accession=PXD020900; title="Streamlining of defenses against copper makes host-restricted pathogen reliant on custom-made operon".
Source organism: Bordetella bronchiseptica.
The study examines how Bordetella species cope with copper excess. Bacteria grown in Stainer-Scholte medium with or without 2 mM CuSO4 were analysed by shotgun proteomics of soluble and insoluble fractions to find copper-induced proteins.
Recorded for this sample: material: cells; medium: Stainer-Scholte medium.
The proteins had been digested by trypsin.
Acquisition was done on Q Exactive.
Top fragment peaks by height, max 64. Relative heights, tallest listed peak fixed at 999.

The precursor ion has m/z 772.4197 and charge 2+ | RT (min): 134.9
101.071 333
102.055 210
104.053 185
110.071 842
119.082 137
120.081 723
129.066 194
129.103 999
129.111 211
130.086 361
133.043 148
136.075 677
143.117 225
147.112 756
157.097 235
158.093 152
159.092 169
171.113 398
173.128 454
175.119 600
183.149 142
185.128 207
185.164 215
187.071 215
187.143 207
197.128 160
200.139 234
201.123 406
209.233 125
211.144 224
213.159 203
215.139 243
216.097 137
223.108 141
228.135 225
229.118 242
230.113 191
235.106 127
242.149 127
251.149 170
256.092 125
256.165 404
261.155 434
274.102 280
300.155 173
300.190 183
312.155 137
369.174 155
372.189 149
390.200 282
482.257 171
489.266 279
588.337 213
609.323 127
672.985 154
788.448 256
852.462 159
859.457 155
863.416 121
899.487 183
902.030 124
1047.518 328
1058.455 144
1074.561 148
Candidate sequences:
1) LGESLQQSIVVENK	0.99
Modified residues: none | Elemental formula: C66H114N18O24 | Calculated monoisotopic mass: 1542.8253 Da | Share of listed intensity explained: 37% | Source protein: Exported protein (BB4843, A0A0H3LTI6) | Position in protein: 58-71 | Measured neutral mass: 1542.825 Da | Order not fixed by the main ion series: L1-G2, S4-Q7, S8-I9
Peaks accounted for: 129.103 -> y1-H2O | 147.112 -> y1 | 261.155 -> y2 | 171.113 -> b2 | 130.086 -> y1-NH3 | 101.071 -> immonium Q | 390.200 -> y3 | 274.102 -> internal-GES | 489.266 -> y4 | 788.448 -> y7 | 143.117 -> a2 | 588.337 -> y5 | 102.055 -> immonium E | 899.487 -> y8-NH3 | 300.190 -> internal-SIV | 300.155 -> b3 | 482.257 -> b5-H2O | 369.174 -> b4-H2O | 372.189 -> y3-H2O | 256.092 -> internal-GES-H2O